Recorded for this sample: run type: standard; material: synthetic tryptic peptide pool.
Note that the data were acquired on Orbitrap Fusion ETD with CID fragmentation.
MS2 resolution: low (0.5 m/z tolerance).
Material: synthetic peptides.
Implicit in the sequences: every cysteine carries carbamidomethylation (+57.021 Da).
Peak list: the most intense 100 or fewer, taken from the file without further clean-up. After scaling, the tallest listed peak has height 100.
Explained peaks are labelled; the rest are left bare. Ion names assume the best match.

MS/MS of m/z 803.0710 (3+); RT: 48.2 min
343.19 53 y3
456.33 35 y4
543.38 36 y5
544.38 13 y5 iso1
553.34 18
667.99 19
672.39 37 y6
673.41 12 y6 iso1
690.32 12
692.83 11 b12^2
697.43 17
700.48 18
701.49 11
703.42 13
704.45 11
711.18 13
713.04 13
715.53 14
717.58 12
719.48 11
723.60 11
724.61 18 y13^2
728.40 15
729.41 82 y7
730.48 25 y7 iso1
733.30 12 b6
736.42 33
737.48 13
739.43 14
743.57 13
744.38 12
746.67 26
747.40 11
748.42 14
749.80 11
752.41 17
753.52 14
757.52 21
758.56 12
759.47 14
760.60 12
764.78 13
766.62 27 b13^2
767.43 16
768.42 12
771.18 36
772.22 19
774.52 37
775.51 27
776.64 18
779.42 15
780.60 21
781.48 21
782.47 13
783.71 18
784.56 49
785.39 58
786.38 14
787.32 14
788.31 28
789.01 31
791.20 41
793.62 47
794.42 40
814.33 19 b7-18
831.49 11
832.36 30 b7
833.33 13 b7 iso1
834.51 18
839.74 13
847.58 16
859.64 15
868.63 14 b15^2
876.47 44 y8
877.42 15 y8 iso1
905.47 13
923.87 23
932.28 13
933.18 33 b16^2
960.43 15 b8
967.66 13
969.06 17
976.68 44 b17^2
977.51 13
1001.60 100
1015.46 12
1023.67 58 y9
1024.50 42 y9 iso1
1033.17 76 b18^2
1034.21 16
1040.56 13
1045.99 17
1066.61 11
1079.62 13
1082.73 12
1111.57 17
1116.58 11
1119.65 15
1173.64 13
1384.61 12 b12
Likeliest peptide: EDCQSLVKPDIVFFGESLPAR
Assignment confidence: firm, 99%
Close rivals: n/a
Modified residues: only the fixed ones; Calculated monoisotopic mass: 2406.1889 Da; Explained intensity: 35%; Backbone bonds with an ion: 10 of 20; Specificity: one end was not made by the enzyme; Order taken from the database: E1-L6, P9-V12, P19-R21